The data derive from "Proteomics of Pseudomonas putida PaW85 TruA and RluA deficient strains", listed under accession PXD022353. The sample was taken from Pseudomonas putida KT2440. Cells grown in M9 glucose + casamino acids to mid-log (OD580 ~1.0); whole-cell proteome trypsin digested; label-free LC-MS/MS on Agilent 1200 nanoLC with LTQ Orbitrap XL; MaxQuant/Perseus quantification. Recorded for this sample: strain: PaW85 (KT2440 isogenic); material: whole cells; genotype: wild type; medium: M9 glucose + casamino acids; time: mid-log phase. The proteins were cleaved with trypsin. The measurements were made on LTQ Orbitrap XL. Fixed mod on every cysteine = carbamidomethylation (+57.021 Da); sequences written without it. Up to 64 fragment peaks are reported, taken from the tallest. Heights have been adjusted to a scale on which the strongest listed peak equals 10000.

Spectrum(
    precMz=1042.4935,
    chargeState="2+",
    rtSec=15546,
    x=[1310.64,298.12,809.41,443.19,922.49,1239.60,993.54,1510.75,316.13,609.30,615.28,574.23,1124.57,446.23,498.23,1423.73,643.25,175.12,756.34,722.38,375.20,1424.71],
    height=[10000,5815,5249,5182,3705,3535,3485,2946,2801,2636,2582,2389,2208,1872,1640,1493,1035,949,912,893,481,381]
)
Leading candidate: (-17.03)-QYAPMSIADMALSLYAAER [0.98]
PTMs: cyclisation to pyroglutamate on the N-terminus | Elemental formula: C92H142N22O29S2 | Calculated mass: 2082.9754 Da | Precursor mass error: -1.4 ppm | Explained intensity: 97% | Cleavages seen: 14 of 18 | Protein: ATP synthase subunit alpha (atpA, Q88BX2) | Residues: 436-454 | Species: Pseudomonas putida | Neutral mass: 2082.972 Da | Order not fixed by the main ion series: Q1-P4, A17-E18
Peak identities: y1 = 175.12, internal-PMS-18 = 298.12, internal-PMS = 316.13, y3 = 375.20, b4 = 443.19, y4 = 446.23, b5 = 574.23, y5 = 609.30, internal-PMSIAD = 615.28, b6-18 = 643.25, y6 = 722.38, b7-18 = 756.34, y7 = 809.41, y8 = 922.49, y9 = 993.54, y10 = 1124.57, y11 = 1239.60, y12 = 1310.64, y13 = 1423.73, y14 = 1510.75